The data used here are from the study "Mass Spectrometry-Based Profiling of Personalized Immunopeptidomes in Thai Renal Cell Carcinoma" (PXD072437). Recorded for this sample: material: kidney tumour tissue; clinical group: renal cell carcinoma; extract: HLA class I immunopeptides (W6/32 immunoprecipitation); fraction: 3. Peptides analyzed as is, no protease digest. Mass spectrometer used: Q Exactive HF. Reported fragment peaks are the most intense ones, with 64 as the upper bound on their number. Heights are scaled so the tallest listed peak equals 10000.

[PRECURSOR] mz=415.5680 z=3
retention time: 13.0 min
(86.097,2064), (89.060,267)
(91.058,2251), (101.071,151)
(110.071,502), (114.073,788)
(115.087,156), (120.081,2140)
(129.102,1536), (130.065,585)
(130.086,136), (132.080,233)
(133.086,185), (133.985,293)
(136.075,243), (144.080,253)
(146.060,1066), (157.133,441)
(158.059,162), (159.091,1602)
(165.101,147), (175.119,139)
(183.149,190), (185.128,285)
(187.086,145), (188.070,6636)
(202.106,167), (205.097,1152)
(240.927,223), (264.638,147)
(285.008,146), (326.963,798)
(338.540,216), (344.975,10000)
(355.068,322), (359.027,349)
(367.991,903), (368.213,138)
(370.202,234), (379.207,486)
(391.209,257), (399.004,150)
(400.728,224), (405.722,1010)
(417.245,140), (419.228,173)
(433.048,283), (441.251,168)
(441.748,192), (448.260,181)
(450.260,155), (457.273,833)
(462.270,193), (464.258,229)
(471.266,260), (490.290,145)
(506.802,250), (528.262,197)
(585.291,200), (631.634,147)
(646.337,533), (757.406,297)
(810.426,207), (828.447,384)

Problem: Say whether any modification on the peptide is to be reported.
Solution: No modifications to list.

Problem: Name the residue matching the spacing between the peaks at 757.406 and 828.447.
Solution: The gap is 71.041, which matches alanine (A), residue mass 71.037.

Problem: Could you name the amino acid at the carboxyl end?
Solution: W = tryptophan.

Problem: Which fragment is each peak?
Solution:
y1: 205.097
y3: 417.245
b3: 391.209
b4: 528.262
b4 2+: 264.638
b6: 757.406
b6 2+: 379.207
b7: 828.447
b8 2+: 471.266
y1-H2O: 187.086
y7-NH3 2+: 419.228
b6-H2O 2+: 370.202
b7-H2O: 810.426
b7-H2O 2+: 405.722
b8-H2O 2+: 462.270
immonium L/I: 86.097
immonium H: 110.071
immonium F: 120.081
immonium W: 159.091

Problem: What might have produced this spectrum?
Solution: FSRHTKAIVW
Match probability: 0.99
Competing matches: nothing close

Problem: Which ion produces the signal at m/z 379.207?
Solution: m/z: 379.207 | Ion: b6 2+ | Description: the first 6 residues (FSRHTK), charge 2+

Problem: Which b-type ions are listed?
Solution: b3, b4, b6, b7 and b8.